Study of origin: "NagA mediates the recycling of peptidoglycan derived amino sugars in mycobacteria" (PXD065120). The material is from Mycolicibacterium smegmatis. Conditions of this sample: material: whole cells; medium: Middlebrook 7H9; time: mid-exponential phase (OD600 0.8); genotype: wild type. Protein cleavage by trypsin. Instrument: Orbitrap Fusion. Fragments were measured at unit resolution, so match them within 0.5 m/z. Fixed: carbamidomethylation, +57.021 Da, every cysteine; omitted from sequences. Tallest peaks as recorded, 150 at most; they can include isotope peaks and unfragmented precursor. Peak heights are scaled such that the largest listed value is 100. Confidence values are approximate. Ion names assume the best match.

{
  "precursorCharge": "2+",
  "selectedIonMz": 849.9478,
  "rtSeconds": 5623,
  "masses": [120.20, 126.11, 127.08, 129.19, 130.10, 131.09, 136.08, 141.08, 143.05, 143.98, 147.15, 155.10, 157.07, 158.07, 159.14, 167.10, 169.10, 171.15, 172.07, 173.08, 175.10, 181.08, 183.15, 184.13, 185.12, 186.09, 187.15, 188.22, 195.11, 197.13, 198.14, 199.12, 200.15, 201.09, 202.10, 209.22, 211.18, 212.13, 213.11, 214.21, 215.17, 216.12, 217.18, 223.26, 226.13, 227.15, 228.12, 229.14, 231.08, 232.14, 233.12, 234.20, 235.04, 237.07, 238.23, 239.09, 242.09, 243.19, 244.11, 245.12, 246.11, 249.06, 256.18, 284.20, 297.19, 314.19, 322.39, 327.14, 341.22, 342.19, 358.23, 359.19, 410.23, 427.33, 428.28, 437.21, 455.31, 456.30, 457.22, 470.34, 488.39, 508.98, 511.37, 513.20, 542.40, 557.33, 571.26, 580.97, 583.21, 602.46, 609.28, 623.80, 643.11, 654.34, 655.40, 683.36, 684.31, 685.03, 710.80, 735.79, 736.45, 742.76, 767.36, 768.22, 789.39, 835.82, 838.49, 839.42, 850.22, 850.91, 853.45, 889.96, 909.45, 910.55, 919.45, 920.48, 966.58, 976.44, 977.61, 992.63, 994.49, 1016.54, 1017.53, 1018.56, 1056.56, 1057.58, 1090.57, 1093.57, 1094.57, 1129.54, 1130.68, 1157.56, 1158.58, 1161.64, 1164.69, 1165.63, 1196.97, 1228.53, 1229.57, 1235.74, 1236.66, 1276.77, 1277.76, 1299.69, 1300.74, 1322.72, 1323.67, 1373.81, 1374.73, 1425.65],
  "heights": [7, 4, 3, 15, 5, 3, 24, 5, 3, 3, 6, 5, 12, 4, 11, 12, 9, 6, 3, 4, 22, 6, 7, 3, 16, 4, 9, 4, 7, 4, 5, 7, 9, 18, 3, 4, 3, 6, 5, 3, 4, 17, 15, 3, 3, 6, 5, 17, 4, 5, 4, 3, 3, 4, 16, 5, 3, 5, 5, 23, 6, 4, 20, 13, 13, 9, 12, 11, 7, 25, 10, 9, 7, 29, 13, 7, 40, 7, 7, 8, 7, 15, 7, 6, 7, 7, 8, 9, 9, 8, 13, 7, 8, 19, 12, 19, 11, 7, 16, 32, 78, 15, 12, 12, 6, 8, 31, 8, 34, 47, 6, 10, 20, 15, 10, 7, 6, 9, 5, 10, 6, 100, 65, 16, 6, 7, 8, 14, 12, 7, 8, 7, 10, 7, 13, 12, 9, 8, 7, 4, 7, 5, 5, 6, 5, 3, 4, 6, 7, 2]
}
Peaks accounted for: 175.10 -> y1, 602.46 -> y6, 919.45 -> y9, 1016.54 -> y10, 508.98 -> y10^2+, 1129.54 -> y11, 1276.77 -> y12, 1373.81 -> y13, 735.79 -> y14^2+, 229.14 -> b2, 683.36 -> b6, 1425.65 -> b14, 157.07 -> y1-H2O, 256.18 -> y2-H2O, 358.23 -> y3-NH3, 211.18 -> b2-H2O, 201.09 -> a2, 542.40 -> a5, 120.20 -> F immonium, 920.48 -> y9 M+1, 1017.53 -> y10 M+1
Possible sequences:
- LDPPFIPGMEVAGTVR (confidence 90%)
Chemical formula: C77H123N19O22S
Precursor error: -0.0 ppm
Backbone bonds with an ion: 9 of 15
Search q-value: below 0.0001
Organism: Mycolicibacterium smegmatis
Residues the ladder does not order: L1-D2, G8-E10, V11-T14